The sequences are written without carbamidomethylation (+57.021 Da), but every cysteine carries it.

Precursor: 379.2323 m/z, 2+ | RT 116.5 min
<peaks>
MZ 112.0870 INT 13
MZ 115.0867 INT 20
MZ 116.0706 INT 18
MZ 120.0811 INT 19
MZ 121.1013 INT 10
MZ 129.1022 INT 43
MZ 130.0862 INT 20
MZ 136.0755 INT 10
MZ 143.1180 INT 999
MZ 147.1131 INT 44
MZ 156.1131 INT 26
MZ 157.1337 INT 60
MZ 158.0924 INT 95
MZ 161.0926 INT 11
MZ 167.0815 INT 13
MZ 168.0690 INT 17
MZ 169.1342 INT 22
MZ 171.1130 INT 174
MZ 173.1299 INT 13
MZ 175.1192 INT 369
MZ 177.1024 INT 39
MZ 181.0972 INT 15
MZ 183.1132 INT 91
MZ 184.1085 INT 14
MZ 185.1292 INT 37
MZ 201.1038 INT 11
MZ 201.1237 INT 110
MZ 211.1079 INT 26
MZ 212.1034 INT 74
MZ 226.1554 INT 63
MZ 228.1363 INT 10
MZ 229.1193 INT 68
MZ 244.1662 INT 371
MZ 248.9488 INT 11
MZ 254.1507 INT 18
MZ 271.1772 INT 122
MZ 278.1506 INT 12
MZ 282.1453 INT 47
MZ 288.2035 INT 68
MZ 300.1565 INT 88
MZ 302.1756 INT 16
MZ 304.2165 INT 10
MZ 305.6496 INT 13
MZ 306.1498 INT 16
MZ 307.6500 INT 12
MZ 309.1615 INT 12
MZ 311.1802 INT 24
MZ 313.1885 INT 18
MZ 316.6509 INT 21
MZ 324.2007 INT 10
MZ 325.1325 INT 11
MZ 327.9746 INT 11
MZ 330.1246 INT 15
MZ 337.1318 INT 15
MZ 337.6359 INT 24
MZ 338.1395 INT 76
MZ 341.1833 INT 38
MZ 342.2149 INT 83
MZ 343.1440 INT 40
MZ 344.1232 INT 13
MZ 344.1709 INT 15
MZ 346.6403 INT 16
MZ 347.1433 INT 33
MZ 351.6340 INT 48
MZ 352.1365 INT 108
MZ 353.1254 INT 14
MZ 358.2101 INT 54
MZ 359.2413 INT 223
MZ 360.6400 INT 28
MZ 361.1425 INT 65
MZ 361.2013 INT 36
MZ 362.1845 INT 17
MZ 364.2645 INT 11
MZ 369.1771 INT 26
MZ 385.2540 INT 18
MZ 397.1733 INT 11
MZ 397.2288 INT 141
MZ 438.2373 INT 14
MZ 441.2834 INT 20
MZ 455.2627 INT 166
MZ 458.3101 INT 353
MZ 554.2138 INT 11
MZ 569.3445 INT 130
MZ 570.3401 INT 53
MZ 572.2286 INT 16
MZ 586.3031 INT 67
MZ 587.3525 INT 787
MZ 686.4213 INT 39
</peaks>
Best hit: AVEVALR
Reliability: very high
Share of listed intensity explained: 62% | Protein: 1-deoxy-D-xylulose-5-phosphate synthase (dxs, P9WNS3) | Species: Mycobacterium tuberculosis | Observed mass: 756.450 Da | Order taken from the database: none
Interpreted peaks: 112.0870 = imm R-NH3, 143.1180 = a2, 157.1337 = internal AL-CO, 158.0924 = y1-NH3, 171.1130 = b2, 175.1192 = y1, 185.1292 = internal AL, 201.1237 = internal VE-CO, 211.1079 = internal VE-H2O, 229.1193 = internal VE, 271.1772 = y2-NH3, 282.1453 = b3-H2O, 288.2035 = y2, 300.1565 = b3, 342.2149 = y3-NH3, 359.2413 = y3, 441.2834 = y4-NH3, 458.3101 = y4, 569.3445 = y5-H2O, 587.3525 = y5, 686.4213 = y6

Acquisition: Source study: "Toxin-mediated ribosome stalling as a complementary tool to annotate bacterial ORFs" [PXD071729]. Sampled organism(s): Mycobacterium tuberculosis H37Rv. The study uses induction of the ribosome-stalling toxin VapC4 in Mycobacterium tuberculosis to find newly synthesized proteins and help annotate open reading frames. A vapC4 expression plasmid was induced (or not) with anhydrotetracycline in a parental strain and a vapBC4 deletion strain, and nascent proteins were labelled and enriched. The protein sample was treated with trypsin for digestion. Instrument for these spectra: Orbitrap Eclipse.